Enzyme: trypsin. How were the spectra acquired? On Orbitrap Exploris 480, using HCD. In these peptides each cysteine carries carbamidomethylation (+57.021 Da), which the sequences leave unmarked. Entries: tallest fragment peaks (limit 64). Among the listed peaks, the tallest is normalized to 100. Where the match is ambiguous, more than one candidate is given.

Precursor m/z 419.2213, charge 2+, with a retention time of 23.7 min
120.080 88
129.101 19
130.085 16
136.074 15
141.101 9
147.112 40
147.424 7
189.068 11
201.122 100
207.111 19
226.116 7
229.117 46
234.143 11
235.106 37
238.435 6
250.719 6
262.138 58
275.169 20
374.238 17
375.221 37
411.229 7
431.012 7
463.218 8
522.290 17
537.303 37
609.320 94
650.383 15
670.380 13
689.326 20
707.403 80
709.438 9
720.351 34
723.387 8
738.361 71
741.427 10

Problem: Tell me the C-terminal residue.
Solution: Lysine [K].

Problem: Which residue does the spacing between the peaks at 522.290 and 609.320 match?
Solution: Spacing 87.030 -> serine (S), residue mass 87.032.

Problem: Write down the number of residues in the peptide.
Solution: Peptide length = 7 residues.

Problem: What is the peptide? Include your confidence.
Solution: VESFLDK
ID confidence: 99%

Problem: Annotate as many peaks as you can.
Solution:
* 147.112 = y1+
* 262.138 = y2+
* 375.221 = y3+
* 522.290 = y4+
* 609.320 = y5+
* 738.361 = y6+
* 229.117 = b2+
* 463.218 = b4+
* 129.101 = y1-H2O+
* 130.085 = y1-NH3+
* 720.351 = y6-H2O+
* 201.122 = a2+
* 207.111 = int(SF-CO)
* 235.106 = int(SF)
* 120.080 = immonium F

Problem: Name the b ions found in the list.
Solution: b2 and b4.

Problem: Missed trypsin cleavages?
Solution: There are none.

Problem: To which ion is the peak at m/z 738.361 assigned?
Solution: What appears at m/z 738.361 is y6+, namely the last 6 residues (ESFLDK), charge 1+.

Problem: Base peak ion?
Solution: The peak at m/z 201.122 is the ion a2+, which here means the first 2 residues (VE), charge 1+, minus CO.